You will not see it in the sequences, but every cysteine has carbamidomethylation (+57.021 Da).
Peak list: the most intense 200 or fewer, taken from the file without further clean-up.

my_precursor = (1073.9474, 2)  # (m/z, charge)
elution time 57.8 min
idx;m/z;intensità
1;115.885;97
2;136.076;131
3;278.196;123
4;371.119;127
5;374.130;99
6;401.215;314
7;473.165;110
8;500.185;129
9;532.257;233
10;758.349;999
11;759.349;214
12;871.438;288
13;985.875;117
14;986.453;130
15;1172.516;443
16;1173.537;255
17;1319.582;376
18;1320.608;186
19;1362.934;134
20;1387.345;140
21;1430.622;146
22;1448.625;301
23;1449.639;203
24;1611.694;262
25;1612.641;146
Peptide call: EDGSFYEFGEDIPEMPER
Certainty: near certain
Calculated mass: 2145.8837 Da
Share of listed intensity explained: 73%
Cleavages seen: 9 of 17
Fragment matches: y6 (758.349), y10 (1172.516), y11 (1319.582), y3 (401.215), y12 (1448.625), y7 (871.438), y13 (1611.694), y4 (532.257), y6 M+1 (759.349), y12 M+1 (1449.639), y12-H2O (1430.622), Y immonium (136.076), y8 (986.453), b4-H2O (371.119)

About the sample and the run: Digested with trypsin. The instrument in this experiment was Q Exactive; ions were fragmented by HCD.